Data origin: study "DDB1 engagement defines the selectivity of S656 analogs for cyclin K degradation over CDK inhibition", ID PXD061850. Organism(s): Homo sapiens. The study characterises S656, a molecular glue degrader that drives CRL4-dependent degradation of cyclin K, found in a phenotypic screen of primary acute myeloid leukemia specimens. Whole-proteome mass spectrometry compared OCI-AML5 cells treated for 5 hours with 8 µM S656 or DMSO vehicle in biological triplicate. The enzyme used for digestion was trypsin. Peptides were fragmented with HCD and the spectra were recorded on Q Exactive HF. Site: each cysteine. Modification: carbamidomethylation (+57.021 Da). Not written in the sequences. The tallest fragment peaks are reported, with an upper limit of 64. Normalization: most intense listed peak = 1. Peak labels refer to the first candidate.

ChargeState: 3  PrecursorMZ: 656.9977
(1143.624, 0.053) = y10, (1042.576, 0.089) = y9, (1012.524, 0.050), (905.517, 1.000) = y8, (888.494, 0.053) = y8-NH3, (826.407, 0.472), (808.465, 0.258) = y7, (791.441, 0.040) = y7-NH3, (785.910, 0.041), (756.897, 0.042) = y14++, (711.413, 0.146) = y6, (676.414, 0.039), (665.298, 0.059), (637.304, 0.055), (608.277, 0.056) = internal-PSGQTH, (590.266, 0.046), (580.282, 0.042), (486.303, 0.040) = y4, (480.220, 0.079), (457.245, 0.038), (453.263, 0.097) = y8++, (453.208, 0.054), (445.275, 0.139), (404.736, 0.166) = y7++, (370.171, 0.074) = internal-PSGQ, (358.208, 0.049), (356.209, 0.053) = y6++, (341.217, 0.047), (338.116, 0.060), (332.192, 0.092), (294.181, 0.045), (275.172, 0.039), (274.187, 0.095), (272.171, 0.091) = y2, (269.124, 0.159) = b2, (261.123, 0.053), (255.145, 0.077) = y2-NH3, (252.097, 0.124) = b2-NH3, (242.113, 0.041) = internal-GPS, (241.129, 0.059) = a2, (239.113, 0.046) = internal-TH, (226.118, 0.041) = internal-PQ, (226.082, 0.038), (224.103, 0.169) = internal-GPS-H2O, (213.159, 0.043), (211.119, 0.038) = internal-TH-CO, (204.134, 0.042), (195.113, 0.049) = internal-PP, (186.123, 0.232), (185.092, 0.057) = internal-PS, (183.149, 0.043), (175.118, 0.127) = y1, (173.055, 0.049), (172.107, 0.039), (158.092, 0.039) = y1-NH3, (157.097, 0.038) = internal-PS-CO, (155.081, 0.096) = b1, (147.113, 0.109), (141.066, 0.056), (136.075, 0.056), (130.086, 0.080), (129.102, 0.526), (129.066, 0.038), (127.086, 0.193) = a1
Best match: [Delta:H(2)C(2)]-QNMGPSGQTHPPPQTLPR
Confidence in the match: 90%
Modifications: an acetaldehyde adduct on the N-terminus
Monoisotopic mass: 1967.9636 Da
Explained intensity: 55%
Backbone bonds with an ion: 11 of 17
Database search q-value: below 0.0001
Protein match: RNA-binding protein 12 (RBM12, Q9NTZ6)
Location: 393-410
Residues the ladder does not order: M3-G4, P5-Q8, P13-Q14, T15-L16